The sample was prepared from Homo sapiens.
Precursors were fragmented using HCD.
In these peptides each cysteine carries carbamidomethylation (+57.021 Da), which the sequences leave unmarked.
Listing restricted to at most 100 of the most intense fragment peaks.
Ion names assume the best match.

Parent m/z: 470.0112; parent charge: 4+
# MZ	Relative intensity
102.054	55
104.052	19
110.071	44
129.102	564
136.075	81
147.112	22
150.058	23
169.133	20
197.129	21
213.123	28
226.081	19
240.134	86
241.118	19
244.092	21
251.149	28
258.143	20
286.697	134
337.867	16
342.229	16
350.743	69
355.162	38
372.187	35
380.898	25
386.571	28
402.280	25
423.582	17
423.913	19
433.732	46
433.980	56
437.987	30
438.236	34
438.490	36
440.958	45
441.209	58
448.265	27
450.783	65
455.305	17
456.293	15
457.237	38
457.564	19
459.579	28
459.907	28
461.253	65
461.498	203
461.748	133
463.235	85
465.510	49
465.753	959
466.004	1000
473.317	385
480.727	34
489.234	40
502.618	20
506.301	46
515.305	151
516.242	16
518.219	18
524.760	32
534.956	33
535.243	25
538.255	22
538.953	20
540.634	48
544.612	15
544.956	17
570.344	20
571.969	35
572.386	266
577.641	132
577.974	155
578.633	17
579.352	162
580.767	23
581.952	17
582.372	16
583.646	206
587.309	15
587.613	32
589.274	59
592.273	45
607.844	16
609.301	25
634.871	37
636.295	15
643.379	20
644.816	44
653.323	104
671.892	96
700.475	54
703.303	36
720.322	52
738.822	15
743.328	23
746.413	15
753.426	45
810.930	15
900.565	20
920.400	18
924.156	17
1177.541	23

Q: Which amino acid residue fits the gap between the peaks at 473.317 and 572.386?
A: That is a gap of 99.069, so it matches valine (V) (residue mass 99.068).

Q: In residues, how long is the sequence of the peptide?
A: Number of residues: 16.

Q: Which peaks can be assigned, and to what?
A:
| m/z | ion |
|---|---|
| 147.112 | y1 |
| 402.280 | y3 |
| 473.317 | y4 |
| 572.386 | y5 |
| 286.697 | y5 2+ |
| 700.475 | y6 |
| 350.743 | y6 2+ |
| 900.565 | y8 |
| 450.783 | y8 2+ |
| 515.305 | y9 2+ |
| 579.352 | y10 2+ |
| 386.571 | y10 3+ |
| 643.379 | y11 2+ |
| 671.892 | y12 2+ |
| 448.265 | y12 3+ |
| 753.426 | y13 2+ |
| 502.618 | y13 3+ |
| 540.634 | y14 3+ |
| 583.646 | y15 3+ |
| 437.987 | y15 4+ |
| 258.143 | b2 |
| 372.187 | b3 |
| 535.243 | b4 |
| 592.273 | b5 |
| 720.322 | b6 |
| 489.234 | b8 2+ |
| 524.760 | b9 2+ |
| 1177.541 | b10 |
| 589.274 | b10 2+ |
| 653.323 | b11 2+ |
| 544.612 | b14 3+ |
| 577.641 | b15 3+ |
| 129.102 | y1-H2O |
| 455.305 | y4-H2O |
| 456.293 | y4-NH3 |
| 342.229 | y6-NH3 2+ |
| 506.301 | y9-H2O 2+ |
| 570.344 | y10-H2O 2+ |
| 634.871 | y11-NH3 2+ |
| 240.134 | b2-H2O |
| 241.118 | b2-NH3 |
| 355.162 | b3-NH3 |
| 518.219 | b4-NH3 |
| 703.303 | b6-NH3 |
| 480.727 | b8-NH3 2+ |
| 516.242 | b9-NH3 2+ |
| 580.767 | b10-NH3 2+ |
| 644.816 | b11-NH3 2+ |
| 465.510 | precursor-H2O 4+ |
| 465.753 | precursor-NH3 4+ |
| 226.081 | int EN-H2O |
| 244.092 | int EN |
| 457.237 | int QKEA |
| 102.054 | E immonium |
| 136.075 | Y immonium |
| 438.236 | y15 4+ iso1 |
| 438.490 | y15 4+ iso2 |
| 466.004 | precursor-NH3 4+ iso1 |
| 577.974 | b15 3+ iso1 |

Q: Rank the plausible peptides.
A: KENYGQKEAEKVARVK (high, 99%)